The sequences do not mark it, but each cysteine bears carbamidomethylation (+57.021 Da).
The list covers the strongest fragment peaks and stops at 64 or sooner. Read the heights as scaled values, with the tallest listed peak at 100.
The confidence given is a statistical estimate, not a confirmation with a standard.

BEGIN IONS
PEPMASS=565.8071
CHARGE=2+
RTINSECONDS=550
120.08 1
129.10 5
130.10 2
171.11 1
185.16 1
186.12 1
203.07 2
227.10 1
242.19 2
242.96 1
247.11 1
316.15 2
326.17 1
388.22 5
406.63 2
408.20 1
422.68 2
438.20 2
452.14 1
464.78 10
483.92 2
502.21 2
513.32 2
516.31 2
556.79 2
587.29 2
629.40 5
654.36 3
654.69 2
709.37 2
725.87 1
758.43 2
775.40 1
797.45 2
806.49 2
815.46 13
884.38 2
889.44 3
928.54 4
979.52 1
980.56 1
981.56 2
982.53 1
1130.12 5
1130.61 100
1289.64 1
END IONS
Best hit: SDLGELKPGSK, 0.99
Monoisotopic mass: 1129.5979 Da | Error: +1.5 ppm | Observed mass: 1129.600 Da
Peak labels:
y4	388.22
y5	516.31
y6	629.40
y7	758.43
y8	815.46
y9	928.54
y9^2+	464.78
b2	203.07
b3	316.15
b5	502.21
y1-H2O	129.10
y8-H2O	797.45
p	1130.61

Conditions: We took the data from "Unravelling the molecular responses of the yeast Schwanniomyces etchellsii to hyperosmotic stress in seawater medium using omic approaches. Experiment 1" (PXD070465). Cells lysed, protein cleaned on 1D SDS-PAGE gel, trypsin digestion; nanoLC C18, 45 min gradient, TripleTOF 6600plus in SWATH mode, spectral library from gel slices. Experimental condition: organism: Schwanniomyces etchellsii; strain: CECT 11406; material: yeast cells. The digest was prepared with trypsin. Tandem mass spectra were obtained on TripleTOF 6600+.